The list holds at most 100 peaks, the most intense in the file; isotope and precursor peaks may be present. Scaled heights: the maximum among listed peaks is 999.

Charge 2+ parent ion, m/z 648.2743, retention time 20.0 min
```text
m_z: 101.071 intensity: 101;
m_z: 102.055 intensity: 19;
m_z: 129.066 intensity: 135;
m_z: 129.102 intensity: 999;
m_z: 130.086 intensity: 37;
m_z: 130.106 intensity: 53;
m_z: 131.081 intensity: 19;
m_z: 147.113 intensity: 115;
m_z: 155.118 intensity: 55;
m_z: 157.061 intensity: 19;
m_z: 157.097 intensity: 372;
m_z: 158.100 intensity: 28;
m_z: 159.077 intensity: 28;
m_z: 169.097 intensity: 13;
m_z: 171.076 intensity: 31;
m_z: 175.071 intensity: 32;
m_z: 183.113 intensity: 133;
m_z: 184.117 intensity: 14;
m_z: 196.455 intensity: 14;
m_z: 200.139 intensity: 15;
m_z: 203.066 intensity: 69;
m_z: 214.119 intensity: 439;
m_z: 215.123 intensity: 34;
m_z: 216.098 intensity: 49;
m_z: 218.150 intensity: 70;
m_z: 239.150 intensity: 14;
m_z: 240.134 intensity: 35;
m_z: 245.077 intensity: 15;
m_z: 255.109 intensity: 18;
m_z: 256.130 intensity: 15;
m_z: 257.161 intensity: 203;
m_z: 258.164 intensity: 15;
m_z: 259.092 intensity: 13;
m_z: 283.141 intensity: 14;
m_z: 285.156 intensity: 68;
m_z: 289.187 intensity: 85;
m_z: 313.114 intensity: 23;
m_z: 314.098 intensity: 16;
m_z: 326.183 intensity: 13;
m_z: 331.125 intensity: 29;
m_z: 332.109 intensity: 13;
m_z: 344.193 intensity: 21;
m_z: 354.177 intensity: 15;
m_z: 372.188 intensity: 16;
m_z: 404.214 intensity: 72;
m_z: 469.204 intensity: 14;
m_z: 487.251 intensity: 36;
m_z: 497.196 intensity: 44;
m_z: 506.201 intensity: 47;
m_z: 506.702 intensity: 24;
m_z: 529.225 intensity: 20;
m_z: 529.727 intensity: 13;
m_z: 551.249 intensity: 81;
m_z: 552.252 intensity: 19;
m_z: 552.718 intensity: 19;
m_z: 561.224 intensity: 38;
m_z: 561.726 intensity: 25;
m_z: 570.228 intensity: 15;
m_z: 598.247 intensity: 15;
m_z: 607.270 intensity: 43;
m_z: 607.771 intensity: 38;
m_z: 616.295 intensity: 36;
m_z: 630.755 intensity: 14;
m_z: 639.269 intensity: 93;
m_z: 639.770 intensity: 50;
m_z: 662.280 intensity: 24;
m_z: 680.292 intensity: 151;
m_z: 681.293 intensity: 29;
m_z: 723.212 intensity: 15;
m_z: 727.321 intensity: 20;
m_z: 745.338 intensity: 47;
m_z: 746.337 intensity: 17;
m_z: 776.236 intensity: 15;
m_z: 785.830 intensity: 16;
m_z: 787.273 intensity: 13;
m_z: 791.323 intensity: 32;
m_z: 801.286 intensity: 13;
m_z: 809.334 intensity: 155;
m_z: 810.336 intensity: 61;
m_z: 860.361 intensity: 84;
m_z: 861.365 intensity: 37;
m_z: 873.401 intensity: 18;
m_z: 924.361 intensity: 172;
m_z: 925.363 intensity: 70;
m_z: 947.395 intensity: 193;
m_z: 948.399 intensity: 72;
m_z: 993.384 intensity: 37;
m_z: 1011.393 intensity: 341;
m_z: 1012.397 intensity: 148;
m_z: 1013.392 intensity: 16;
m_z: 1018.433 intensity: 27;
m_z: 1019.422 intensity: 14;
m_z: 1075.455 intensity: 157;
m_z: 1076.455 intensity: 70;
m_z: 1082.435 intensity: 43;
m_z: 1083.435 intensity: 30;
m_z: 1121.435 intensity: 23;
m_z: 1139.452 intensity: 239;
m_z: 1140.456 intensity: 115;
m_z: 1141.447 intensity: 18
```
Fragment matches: y1 at 147.113 | y2 at 218.150 | y3 at 289.187 | y4 at 404.214 | y5 at 551.249 | y6 at 680.292 | y7 at 809.334 | y8 at 924.361 | y9 at 1011.393 | y9(2+) at 506.201 | y10 at 1082.435 | y11 at 1139.452 | y11(2+) at 570.228 | b2 at 157.097 | b3 at 214.119 | b4 at 285.156 | b5 at 372.188 | y1-NH3 at 130.086 | y2-H2O at 200.139 | y5-CH4SO at 487.251 | y6-CH4SO at 616.295 | y6-H2O at 662.280 | y7-CH4SO at 745.338 | y7-H2O at 791.323 | y8-CH4SO at 860.361 | y9-CH4SO at 947.395 | y9-H2O at 993.384 | y9-H2O(2+) at 497.196 | y10-CH4SO at 1018.433 | y11-CH4SO at 1075.455 | y11-H2O at 1121.435 | y11-H2O(2+) at 561.224 | b5-H2O at 354.177 | b6-H2O at 469.204 | b7-H2O at 598.247 | a2 at 129.102 | a4 at 257.161 | a5 at 344.193 | parent-H2O(2+) at 639.269 | internal-GA-CO at 101.071 | internal-GA at 129.066 | internal-AS-CO at 131.081 | internal-AS at 159.077 | internal-SD-CO at 175.071 | internal-SD at 203.066 | internal-GAS at 216.098 | internal-DE at 245.077 | internal-EE at 259.092 | internal-SDE-H2O at 314.098 | internal-GASD at 331.125 | internal-SDE at 332.109 | Imm-E at 102.055 | a2+i at 130.106 | b2+i at 158.100 | b3+i at 215.123 | a4+i at 258.164 | y9(2+)+i at 506.702 | y5+i at 552.252 | y11-H2O(2+)+i at 561.726 | parent-H2O(2+)+i at 639.770 | y6+i at 681.293 | y7-CH4SO+i at 746.337 | y7+i at 810.336 | y8-CH4SO+i at 861.365 | y8+i at 925.363 | y9-CH4SO+i at 948.399 | y9+i at 1012.397 | y9+2i at 1013.392 | y11-CH4SO+i at 1076.455 | y10+i at 1083.435 | y11+i at 1140.456
Proposed peptide: GVGASDEEM[+15.9949]DAAK, high, 99%
Molecular formula: C50H82N14O24S | From protein: Scinderin like b (scinlb, A0A671XT38) | Protein's organism: Sparus aurata | Neutral mass: 1294.534 Da

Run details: Species of origin: Sparus aurata. Sample details: material: skin mucus; treatment: repeated net-handling. Proteins were subjected to digestion with trypsin. Note that the instrument was Q Exactive.